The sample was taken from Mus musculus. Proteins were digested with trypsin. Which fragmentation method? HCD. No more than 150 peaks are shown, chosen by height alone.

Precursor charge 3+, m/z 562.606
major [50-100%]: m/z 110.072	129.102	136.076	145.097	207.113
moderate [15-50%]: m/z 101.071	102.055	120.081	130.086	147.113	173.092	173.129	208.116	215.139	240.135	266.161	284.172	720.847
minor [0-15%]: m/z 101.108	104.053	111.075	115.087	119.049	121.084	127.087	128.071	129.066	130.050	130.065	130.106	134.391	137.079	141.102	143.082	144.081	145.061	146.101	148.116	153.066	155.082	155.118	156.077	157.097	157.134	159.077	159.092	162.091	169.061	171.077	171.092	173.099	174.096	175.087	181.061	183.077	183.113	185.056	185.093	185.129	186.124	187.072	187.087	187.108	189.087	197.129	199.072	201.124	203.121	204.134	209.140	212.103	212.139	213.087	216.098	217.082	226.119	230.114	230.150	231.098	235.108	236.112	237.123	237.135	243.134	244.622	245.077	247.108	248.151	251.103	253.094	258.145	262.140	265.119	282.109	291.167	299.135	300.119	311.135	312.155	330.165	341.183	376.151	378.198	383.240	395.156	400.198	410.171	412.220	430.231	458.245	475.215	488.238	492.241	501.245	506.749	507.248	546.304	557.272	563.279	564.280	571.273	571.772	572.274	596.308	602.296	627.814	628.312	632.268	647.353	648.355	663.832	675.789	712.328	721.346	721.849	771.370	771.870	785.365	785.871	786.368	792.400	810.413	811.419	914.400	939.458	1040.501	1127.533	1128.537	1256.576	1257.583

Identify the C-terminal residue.
Lysine, i.e. K.

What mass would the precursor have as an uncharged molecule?
A neutral mass of 1684.796 Da follows from (m/z − 1.00728) × 3.

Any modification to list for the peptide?
No, none.

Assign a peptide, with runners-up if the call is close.
TAGSLESTEYTYVHK
ID confidence: very strong
Close rivals: n/a

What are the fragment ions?
147.113  y1
284.172  y2
383.240  y3
546.304  y4
647.353  y5
810.413  y6
939.458  y7
1040.501  y8
1127.533  y9
1256.576  y10
173.092  b2
230.114  b3
430.231  b5
129.102  y1-H2O
130.086  y1-NH3
266.161  y2-H2O
792.400  y6-H2O
155.082  b2-H2O
212.103  b3-H2O
299.135  b4-H2O
412.220  b5-H2O
145.097  a2
101.071  internal-AG-CO
129.066  internal-AG
145.061  internal-GS
171.077  internal-ST-H2O
173.129  internal-SL-CO
183.113  internal-SL-H2O
189.087  internal-ST
199.072  internal-ES-H2O
201.124  internal-SL
209.140  internal-VH-CO
213.087  internal-TE-H2O
215.139  internal-LE-CO
216.098  internal-AGS
217.082  internal-ES
231.098  internal-TE
237.123  internal-YT-CO
237.135  internal-VH
240.135  internal-GSL-H2O
243.134  internal-LE
247.108  internal-YT-H2O
258.145  internal-GSL
265.119  internal-YT
312.155  internal-SLE-H2O
330.165  internal-SLE
400.198  internal-YVH
501.245  internal-TYVH
101.108  imm(K)
102.055  imm(E)
110.072  imm(H)
136.076  imm(Y)
111.075  imm(H) iso1
137.079  imm(Y) iso1
146.101  a2 iso1
148.116  y1 iso1
174.096  b2 iso1
648.355  y5 iso1
811.419  y6 iso1
1128.537  y9 iso1
1257.583  y10 iso1